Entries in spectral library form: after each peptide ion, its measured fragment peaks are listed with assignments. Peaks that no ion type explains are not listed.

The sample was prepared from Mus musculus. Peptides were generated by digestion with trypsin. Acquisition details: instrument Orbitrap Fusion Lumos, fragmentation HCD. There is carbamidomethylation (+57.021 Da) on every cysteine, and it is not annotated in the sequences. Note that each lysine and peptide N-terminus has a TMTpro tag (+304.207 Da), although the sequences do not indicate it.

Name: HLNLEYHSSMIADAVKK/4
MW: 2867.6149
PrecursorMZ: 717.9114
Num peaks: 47
110.071 97 Imm-H
136.076 22 Imm-Y
225.099 15 int(HS)
228.134 10 int(LN)
273.135 11 int(YH-CO)
301.131 21 int(YH)
305.215 41 whole tag
335.204 77 b(3)++
388.163 11 int(YHS)
391.745 38 b(4)++
414.279 14 a(1)
442.273 55 b(1)
447.756 10 b(5)-NH3++
451.321 78 y(1)
456.268 94 b(5)++
491.850 14 y(3)++
527.368 70 y(4)++
537.801 30 b(6)++
555.359 24 b(2)
584.882 21 y(5)++
599.019 17 y(11)+++
606.327 44 b(7)++
620.401 42 y(6)++
640.844 10 b(8)-H2O++
649.845 34 b(8)++
669.402 29 b(3)
676.943 43 y(7)++
684.355 37 b(9)-H2O++
693.358 26 b(9)++
713.410 20 precursor-H2O++++
742.462 27 y(8)++
749.877 19 b(10)-H2O++
758.882 9 b(10)++
782.486 22 b(4)
785.978 58 y(9)++
815.426 12 b(11)++
829.495 90 y(10)++
883.532 13 a(5)
883.627 12 y(2)
898.025 26 y(11)++
908.456 12 b(13)++
911.527 100 b(5)
982.689 9 y(3)
1046.596 17 a(6)
1053.733 8 y(4)
1074.592 79 b(6)
1239.799 10 y(6)
Estimated probability: 0.99

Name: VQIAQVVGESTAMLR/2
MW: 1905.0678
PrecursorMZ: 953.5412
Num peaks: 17
101.071 7 Imm-Q
175.119 43 y(1)
305.215 70 whole tag
376.288 51 a(1)
404.283 100 b(1)
532.342 72 b(2)
645.426 35 b(3)
678.361 33 y(6)
716.465 24 b(4)
844.518 19 b(5)
864.427 31 y(8)
943.592 25 b(6)
963.498 22 y(9)
964.497 24 y(9) 13C
1062.562 14 y(10)
1063.571 14 y(10) 13C
1261.659 29 y(12)
Estimated probability: 0.99